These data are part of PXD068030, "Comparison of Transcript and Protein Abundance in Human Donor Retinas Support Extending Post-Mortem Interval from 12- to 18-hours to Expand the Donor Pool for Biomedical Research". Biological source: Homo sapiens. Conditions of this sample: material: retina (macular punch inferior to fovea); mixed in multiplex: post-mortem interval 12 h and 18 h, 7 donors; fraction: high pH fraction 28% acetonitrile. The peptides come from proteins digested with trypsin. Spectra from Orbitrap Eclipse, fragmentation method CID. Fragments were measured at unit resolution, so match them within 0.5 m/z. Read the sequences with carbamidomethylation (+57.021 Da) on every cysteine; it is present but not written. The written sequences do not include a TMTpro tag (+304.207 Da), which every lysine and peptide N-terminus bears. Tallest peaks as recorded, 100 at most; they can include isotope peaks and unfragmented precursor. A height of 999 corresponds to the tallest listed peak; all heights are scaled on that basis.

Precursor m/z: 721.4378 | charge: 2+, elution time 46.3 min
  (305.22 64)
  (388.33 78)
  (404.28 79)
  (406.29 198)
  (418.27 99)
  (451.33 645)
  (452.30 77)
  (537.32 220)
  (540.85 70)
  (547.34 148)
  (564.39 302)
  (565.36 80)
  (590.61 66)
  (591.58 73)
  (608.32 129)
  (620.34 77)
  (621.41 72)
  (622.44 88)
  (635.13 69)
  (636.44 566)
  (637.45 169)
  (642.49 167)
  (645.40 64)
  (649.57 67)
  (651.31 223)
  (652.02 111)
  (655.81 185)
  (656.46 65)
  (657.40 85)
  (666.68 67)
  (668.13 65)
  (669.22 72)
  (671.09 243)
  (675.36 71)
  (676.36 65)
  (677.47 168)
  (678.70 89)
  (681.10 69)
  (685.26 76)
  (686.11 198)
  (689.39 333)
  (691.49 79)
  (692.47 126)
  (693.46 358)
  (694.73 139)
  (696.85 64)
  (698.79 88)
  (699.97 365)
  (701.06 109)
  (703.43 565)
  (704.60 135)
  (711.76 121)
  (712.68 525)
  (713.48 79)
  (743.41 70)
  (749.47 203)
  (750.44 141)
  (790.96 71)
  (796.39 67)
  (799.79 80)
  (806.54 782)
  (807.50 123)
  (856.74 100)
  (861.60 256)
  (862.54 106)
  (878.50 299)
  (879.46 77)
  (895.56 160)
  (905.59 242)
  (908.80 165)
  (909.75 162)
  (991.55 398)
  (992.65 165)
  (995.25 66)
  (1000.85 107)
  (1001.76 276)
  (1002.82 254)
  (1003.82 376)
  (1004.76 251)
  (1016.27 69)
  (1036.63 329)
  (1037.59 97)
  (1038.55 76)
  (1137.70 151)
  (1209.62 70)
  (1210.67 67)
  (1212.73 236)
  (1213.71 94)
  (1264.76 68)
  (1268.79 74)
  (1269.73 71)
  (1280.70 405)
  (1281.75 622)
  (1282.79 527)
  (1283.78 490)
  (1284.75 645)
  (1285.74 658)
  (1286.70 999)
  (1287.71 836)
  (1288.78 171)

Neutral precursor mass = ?
Computed: 1440.861 Da. Method: (m/z − 1.00728) × 2.

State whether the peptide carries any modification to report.
No, nothing to report.

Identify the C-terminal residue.
Lysine, i.e. K.

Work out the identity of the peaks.
406.29  b1
451.33  y1
452.30  y1 isotope
537.32  b2
564.39  y2
565.36  y2 isotope
608.32  a3
636.44  b3
637.45  b3 isotope
692.47  y3
693.46  b4
712.68  precursor-H2O++
749.47  y4
806.54  y5
807.50  y5 isotope
878.50  b6
879.46  b6 isotope
905.59  y6
991.55  b7
992.65  b7 isotope
1036.63  y7
1037.59  y7 isotope

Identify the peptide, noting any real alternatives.
TMVGGQLK 0.99

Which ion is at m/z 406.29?
Identity of m/z 406.29: b1 - the first residue (T), charge 1+.

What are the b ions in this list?
b1, b2, b3, b4, b6 and b7.

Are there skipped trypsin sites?
No missed cleavages.